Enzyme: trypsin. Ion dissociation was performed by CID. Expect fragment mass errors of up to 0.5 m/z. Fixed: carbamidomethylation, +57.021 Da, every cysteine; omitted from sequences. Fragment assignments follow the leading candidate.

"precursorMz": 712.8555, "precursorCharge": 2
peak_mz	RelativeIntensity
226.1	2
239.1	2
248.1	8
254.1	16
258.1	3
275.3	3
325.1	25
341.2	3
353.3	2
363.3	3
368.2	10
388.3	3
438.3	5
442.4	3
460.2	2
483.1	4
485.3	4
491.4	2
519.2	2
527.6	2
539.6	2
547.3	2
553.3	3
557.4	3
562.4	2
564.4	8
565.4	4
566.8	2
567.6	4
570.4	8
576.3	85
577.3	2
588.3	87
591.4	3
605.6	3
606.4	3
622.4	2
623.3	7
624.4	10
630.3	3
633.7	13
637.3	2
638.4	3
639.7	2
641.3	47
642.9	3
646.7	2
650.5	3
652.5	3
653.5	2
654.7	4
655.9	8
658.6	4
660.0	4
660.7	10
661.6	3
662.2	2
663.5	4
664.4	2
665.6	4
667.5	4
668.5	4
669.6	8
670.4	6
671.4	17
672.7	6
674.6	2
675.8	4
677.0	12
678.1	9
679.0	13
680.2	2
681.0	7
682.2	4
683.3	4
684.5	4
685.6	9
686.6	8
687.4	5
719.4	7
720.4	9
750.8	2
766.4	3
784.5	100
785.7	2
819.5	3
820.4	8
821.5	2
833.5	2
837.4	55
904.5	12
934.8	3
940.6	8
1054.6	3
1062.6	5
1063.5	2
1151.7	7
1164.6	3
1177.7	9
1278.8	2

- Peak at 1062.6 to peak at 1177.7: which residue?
  The difference is 115.1, which corresponds to aspartate (D), residue mass 115.0.

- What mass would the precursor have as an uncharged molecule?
  In daltons, 1423.696, from (m/z − 1.00728) × 2.

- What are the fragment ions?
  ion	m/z
y2	248.1
y3	363.3
b5	485.3
y4	491.4
y10(2+)	576.3
y5	588.3
b6-18	623.3
y11(2+)	633.7
b6	641.3
b7-18	720.4
y7-18	766.4
y7	784.5
y7+i	785.7
b8-18	819.5
b8-17	820.4
b8-17+i	821.5
b8	837.4
y8	940.6
y9	1054.6
b10	1062.6
b10+i	1063.5
b11	1177.7

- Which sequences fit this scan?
  TGDPNK(+27.99)PVPQDTK
Match confidence: fairly high
Other candidates: none

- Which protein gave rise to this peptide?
  Neuroligin-3 (Nlgn3, Q8BYM5, Mus musculus), residues 544 to 556 (shared; other genes: 2).